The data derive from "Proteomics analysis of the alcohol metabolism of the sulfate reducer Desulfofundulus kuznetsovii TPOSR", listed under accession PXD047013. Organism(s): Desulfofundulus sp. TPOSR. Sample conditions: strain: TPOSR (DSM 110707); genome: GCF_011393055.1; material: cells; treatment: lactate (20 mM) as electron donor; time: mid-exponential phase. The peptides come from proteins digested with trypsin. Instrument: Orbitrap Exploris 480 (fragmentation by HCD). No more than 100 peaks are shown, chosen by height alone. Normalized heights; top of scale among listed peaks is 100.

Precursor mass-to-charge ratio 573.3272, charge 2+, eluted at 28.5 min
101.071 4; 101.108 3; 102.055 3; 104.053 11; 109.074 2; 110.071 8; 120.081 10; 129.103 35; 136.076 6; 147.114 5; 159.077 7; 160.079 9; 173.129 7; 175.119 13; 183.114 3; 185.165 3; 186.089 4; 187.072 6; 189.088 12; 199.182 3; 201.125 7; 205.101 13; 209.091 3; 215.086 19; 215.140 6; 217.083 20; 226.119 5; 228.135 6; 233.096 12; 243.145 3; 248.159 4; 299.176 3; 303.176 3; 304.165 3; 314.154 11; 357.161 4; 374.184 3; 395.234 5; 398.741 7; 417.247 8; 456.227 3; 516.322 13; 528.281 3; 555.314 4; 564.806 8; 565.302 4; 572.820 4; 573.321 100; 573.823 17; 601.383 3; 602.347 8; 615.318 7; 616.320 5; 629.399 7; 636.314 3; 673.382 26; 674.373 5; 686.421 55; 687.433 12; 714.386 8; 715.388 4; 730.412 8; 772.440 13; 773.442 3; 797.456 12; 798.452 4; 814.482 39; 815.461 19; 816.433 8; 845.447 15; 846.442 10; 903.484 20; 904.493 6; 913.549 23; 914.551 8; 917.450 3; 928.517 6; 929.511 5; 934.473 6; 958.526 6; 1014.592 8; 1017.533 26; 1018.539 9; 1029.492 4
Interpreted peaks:
imm Q	101.071
imm E	102.055
imm M	104.053
y1	175.119
a2	205.101
b2-H2O	215.086
b2	233.096
y2	304.165
b3-H2O	314.154
y7-H2O^2	398.741
y3	417.247
precursor-NH3^2	564.806
precursor^2	573.321
precursor^2 isotope	573.823
y5	629.399
y6	686.421
y7-NH3	797.456
y7-NH3 isotope	798.452
y7	814.482
y8	913.549
y8 isotope	914.551
y9	1014.592
Assignment: MTVQGLVIER - highly likely
Modified residues: none
Formula: C49H88N14O15S
Monoisotopic mass: 1144.6274 Da
Precursor mass error: +10.8 ppm
Measured neutral mass: 1144.640 Da